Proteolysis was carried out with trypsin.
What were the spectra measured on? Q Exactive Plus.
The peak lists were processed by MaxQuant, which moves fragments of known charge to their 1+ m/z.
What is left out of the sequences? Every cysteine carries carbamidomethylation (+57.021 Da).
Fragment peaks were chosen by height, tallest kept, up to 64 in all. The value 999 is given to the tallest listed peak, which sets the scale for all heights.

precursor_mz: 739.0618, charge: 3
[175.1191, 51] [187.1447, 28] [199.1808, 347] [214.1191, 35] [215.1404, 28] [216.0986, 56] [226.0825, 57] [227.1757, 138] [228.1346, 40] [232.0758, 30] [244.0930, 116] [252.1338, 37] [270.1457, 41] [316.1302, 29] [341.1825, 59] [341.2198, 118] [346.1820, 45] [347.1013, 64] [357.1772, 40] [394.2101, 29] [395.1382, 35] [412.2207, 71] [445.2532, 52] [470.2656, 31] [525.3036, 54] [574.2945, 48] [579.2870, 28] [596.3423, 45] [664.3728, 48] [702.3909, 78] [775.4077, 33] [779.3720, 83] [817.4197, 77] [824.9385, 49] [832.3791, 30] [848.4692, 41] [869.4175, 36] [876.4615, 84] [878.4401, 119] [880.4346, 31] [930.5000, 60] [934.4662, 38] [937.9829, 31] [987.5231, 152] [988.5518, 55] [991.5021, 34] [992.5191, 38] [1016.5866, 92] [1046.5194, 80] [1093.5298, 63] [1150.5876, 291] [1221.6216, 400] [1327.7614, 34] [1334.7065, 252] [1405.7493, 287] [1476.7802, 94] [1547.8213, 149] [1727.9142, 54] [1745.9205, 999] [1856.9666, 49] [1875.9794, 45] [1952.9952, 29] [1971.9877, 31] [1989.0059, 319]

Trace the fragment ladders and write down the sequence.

The precursor m/z of 739.0618 at charge 3+ translates to a neutral mass of 2214.164 Da.

y series, C-terminal end first, starting from the mass of water plus a proton (19.018):
y1 175.1191: +156.1013 = R
y3 346.1820: +171.0629 = a gap that could be G + N
y4 445.2532: +99.0712 = V
y5 574.2945: +129.0413 = E
y6 702.3909: +128.0964 = K
y7 817.4197: +115.0288 = D
y8 930.5000: +113.0803 = L/I
y9 987.5231: +57.0231 = G
y10 1150.5876: +163.0645 = Y
y11 1221.6216: +71.0340 = A
y12 1334.7065: +113.0849 = L/I
y13 1405.7493: +71.0428 = A
y14 1476.7802: +71.0309 = A
y15 1547.8213: +71.0411 = A
y17 1745.9205: +198.0992 = a gap that could be P + T
y19 1989.0059: +243.0854 = a gap that could be D + Q, or E + N, or G + W
End of the y ladder to MH+: 226.16 = perhaps L/I + L/I

b series read N-terminus first; origin at a proton (1.007):
b2 227.1757: +226.1684 = perhaps L/I + L/I
b3 341.2198: +114.0441 = N
b4 470.2656: +129.0458 = E

That gives (226.1684 Da)NE(198.0992 Da)AAALAYGLDKEV(171.0629 Da)R; these steps do not settle the rest. Any L could be I.

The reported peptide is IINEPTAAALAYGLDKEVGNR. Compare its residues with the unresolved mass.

226.1684 Da is II, whose residues add up to 226.168.
198.0992 Da is PT, whose residues add up to 198.100.
171.0629 Da is GN, whose residues add up to 171.064.
The whole peptide comes to 2214.164 Da, against 2214.164 measured.

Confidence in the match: very high
Peak annotations: 1745.9205 y17, 1221.6216 y11, 199.1808 a2, 1989.0059 y19, 1150.5876 y10, 1405.7493 y13, 1334.7065 y12, 987.5231 y9, 1547.8213 y15, 227.1757 b2, 341.2198 b3, 244.0930 internal NE, 1476.7802 y14, 702.3909 y6, 817.4197 y7, 412.2207 internal PTAAA, 930.5000 y8, 341.1825 internal PTAA, 226.0825 internal NE-H2O, 216.0986 internal NE-CO, 1727.9142 y17-H2O, 525.3036 internal PTAAAL, 445.2532 y4, 175.1191 y1, 1856.9666 y18-H2O, 824.9385 y16 2+, 574.2945 y5, 346.1820 y3, 270.1457 internal PTA, 228.1346 internal IN, 357.1772 internal INE, 252.1338 internal PTA-H2O, 214.1191 internal AAA, 937.9829 y18 2+, 470.2656 b4, 1971.9877 y19-NH3